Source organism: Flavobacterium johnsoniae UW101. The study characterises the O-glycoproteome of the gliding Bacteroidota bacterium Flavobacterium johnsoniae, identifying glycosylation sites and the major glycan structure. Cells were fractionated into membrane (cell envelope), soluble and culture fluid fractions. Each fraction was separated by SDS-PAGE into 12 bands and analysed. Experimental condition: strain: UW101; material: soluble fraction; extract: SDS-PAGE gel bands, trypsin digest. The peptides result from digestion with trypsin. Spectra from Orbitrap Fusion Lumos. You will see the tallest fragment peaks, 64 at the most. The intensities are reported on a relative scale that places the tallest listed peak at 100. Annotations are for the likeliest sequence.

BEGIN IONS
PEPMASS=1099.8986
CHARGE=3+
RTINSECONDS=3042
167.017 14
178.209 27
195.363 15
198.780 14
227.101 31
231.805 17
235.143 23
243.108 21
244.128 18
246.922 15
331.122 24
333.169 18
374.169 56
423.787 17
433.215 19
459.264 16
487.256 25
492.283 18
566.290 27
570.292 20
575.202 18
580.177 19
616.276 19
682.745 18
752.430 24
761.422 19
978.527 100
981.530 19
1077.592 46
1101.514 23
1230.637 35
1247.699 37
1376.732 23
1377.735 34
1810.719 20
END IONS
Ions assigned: 227.101 [b2-NH3], 243.108 [int. QN], 244.128 [b2], 331.122 [int. TDN], 374.169 [int. PEF], 492.283 [y4], 566.290 [b9++], 752.430 [y6], 761.422 [b6], 978.527 [y8], 1077.592 [y9], 1230.637 [b10], 1247.699 [y11], 1376.732 [y12], 1377.735 [y12 iso1]
Matches:
1. DKIQLYQNQVYVTDNVEGIVPEFLTMLK | strong
Chemical formula: C150H237N35O46S | Calculated monoisotopic mass: 3296.7003 Da | Precursor mass error: -8.0 ppm | Intensity explained: 58% | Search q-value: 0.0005 | Source protein: Heat shock protein Hsp90 (Fjoh_0260, A5FND0) | Protein positions: 297-324 | Species: Flavobacterium johnsoniae